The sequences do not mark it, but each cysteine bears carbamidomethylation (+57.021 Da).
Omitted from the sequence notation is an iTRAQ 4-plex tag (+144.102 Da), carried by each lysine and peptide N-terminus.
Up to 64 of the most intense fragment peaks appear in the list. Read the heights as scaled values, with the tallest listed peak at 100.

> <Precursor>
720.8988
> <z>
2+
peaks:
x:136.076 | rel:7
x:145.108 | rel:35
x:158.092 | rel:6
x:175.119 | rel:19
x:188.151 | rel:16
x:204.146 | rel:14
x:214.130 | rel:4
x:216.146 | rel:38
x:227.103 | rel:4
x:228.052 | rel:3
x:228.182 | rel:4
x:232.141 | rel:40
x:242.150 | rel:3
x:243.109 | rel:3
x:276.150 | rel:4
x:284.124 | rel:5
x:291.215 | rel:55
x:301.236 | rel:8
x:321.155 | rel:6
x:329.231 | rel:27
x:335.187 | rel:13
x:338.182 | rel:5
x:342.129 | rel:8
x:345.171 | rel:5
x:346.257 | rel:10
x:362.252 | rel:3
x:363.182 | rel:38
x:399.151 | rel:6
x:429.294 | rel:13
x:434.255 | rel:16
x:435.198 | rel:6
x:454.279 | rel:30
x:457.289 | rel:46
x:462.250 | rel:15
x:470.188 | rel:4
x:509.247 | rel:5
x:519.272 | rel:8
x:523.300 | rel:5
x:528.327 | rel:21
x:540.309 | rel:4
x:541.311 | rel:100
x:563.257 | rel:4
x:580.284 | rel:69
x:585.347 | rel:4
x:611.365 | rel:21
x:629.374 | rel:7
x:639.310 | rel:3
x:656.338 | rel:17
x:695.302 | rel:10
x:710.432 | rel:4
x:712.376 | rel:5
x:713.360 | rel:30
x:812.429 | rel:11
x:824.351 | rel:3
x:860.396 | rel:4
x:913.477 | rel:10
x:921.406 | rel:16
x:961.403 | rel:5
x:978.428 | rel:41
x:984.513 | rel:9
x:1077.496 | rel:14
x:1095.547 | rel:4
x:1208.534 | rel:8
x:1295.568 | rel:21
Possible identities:
1) ALQATVGN(+0.98)SYK (0.99)
Mass error: -2.3 ppm
Backbone bonds with an ion: 10 of 10
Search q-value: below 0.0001
From protein: Lysosome-associated membrane glycoprotein 1 (Lamp1, P11438)
Protein positions: 316-326
Peak labels:
y3 541.31
y1 291.22
b3 457.29
b1 216.15
cleaved tag 145.11
y5 713.36
y2 454.28
b2 329.23
b5-H2O 611.37
b4 528.33
y4 656.34
a1 188.15
a3 429.29
y6 812.43
y7 913.48
y8 984.51
a2 301.24
b5 629.37
immonium Y 136.08
y3-H2O 523.30
y9-NH3 1095.55
b6-H2O 710.43
internal-LQ 242.15
y4-NH3 639.31

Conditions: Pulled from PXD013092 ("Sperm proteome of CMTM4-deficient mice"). Taxonomy: Mus musculus. The protein sample was treated with trypsin for digestion. Tandem mass spectra were obtained on Q Exactive.